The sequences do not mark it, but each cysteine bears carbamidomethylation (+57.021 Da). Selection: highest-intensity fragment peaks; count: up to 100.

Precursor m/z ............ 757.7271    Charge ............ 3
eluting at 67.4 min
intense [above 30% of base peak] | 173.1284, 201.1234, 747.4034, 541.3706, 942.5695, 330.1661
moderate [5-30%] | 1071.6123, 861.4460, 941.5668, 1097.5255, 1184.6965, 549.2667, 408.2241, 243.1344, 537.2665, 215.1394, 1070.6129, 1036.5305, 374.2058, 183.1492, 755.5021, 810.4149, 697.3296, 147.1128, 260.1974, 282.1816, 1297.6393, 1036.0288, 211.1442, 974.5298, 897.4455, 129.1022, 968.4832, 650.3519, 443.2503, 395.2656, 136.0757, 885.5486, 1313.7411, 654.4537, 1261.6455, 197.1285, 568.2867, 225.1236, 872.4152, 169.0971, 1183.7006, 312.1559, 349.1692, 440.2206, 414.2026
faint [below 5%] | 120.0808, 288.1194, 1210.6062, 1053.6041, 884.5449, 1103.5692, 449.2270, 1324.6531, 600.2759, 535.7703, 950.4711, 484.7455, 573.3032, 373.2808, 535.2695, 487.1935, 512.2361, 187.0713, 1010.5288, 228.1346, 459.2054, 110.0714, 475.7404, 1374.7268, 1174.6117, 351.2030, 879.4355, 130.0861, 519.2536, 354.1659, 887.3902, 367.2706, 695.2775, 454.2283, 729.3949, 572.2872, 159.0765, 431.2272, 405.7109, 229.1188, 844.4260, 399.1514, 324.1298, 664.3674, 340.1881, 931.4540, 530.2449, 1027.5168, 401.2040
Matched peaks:
mz,ion
147.1128,y1 +K
351.2030,y3 +GF
408.2241,y4 +G
537.2665,y5 +E
650.3519,y6 +L
747.4034,y7 +P
374.2058,y7 2+
861.4460,y8 +N
431.2272,y8 2+
974.5298,y9 +I
1103.5692,y10 +E
1174.6117,y11 +A
1261.6455,y12 +S
1374.7268,y13 +I
1036.0288,y19 2+
201.1234,b2 +SL
897.4455,b8
449.2270,b8 2+
1010.5288,b9 +I
1297.6393,b12 +SAE
129.1022,y1-H2O
130.0861,y1-NH3
519.2536,y5-H2O
729.3949,y7-H2O
844.4260,y8-NH3
1027.5168,y19-NH3 2+
879.4355,b8-H2O
440.2206,b8-H2O 2+
173.1284,a2
159.0765,internal SA
183.1492,internal LP-CO
187.0713,internal EG
211.1442,internal LP
215.1394,internal EI-CO
225.1236,internal EI-H2O
228.1346,internal IN
243.1344,internal EI
288.1194,internal SAE
312.1559,internal EIS-H2O
324.1298,internal GHE
330.1661,internal EIS
340.1881,internal PLE
401.2040,internal EISA
454.2283,internal EINP
487.1935,internal YGHE
568.2867,internal PLYGH
697.3296,internal PLYGHE
110.0714,imm(H)
120.0808,imm(F)
136.0757,imm(Y)
1036.5305,y19 2+ iso1
First choice: SLPLYGHEISAEINPLEGGFK
Confidence: 99%
PTMs: none; Matched intensity: 57%; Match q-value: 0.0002; Specificity: one end was not made by the enzyme; Stretches of unproven order: S1-L2, P3-E8, G19-F20

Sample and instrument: Protein cleavage by trypsin. Instrument and fragmentation method: Orbitrap Exploris 480, HCD.